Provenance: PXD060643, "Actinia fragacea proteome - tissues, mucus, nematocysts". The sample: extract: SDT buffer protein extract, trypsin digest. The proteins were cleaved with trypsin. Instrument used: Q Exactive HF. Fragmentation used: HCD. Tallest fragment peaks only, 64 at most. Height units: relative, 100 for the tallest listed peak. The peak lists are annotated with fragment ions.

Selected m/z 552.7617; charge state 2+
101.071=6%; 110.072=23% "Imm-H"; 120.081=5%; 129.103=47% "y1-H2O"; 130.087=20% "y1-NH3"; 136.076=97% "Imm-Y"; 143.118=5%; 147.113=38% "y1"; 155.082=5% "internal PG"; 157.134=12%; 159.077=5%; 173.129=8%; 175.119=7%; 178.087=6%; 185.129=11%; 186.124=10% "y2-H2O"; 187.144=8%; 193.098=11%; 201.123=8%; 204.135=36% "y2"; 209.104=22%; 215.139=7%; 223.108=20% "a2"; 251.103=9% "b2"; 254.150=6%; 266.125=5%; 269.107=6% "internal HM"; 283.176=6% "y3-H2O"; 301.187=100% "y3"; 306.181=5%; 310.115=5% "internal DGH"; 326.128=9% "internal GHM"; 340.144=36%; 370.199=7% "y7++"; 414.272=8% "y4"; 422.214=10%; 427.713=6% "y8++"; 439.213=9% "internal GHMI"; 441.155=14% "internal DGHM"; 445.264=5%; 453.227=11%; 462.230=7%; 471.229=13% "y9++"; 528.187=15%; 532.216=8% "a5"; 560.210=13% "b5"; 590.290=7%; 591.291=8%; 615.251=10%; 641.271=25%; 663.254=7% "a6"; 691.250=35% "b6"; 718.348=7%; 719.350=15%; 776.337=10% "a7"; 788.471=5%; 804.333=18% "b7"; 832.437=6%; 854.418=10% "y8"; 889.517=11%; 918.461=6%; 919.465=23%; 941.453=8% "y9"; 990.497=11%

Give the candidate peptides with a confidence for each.
#1 YSDGHMIPGK (prob. 99%)

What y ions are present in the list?
y1, y2, y3, y4, y7, y8 and y9.

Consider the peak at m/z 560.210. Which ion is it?
m/z 560.210: b5, the first 5 residues (YSDGH), charge 1+.

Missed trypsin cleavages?
No site was missed.

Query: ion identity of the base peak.
m/z 301.187 represents y3, namely the last 3 residues (PGK), charge 1+.